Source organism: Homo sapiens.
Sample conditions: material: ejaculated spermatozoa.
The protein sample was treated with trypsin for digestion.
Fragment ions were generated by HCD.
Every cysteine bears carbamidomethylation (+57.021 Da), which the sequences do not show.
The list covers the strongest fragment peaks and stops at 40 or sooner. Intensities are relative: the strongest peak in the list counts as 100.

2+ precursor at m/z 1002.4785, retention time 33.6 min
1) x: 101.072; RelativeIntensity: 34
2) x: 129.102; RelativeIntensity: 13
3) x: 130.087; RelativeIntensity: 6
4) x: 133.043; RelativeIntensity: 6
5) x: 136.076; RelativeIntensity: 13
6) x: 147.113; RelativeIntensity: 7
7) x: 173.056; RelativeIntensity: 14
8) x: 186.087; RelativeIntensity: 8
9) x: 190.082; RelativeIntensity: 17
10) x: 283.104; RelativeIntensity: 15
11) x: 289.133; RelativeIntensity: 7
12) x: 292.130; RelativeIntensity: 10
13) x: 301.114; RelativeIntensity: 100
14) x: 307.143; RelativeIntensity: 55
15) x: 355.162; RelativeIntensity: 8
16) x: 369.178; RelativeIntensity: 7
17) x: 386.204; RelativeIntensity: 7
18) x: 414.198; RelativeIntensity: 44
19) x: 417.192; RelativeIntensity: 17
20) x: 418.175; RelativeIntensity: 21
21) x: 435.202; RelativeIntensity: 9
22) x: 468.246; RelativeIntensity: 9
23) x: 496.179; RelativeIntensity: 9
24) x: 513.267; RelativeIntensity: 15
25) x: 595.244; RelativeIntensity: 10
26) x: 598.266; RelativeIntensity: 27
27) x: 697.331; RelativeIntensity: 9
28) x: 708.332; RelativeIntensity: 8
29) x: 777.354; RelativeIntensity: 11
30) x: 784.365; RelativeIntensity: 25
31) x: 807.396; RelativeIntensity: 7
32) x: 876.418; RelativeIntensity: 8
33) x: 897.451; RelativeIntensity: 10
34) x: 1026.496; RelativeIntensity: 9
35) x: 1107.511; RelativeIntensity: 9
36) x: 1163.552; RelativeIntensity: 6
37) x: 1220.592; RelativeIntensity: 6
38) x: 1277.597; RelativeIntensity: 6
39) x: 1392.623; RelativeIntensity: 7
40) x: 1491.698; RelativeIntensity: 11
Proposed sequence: N(deam)GQLVVDNHEISVYQCK
Probability: 98%
Theoretical neutral mass: 2002.9418 Da | Precursor mass error: +0.3 ppm | Explained intensity: 86% | Cleavages seen: 15 of 16 | Measured neutral mass: 2002.942 Da
Annotation: 301.114 (b3) | 307.143 (y2) | 414.198 (b4) | 101.072 (immonium Q) | 598.266 (y4) | 784.365 (y6) | 418.175 (y3-NH3) | 417.192 (y3-H2O) | 283.104 (b3-H2O) | 513.267 (b5) | 173.056 (b2) | 136.076 (immonium Y) | 129.102 (y1-H2O) | 1491.698 (y12) | 897.451 (y7) | 292.130 (int YQ) | 697.331 (y5) | 496.179 (int DNHE) | 1107.511 (b10) | 1026.496 (y8) | 435.202 (y3) | 186.087 (int GQ) | 1392.623 (y11) | 147.113 (y1) | 289.133 (y2-H2O) | 386.204 (a4) | 130.087 (y1-NH3) | 1277.597 (y10) | 133.043 (immonium C(cam)) | 1220.592 (b11) | 1163.552 (y9)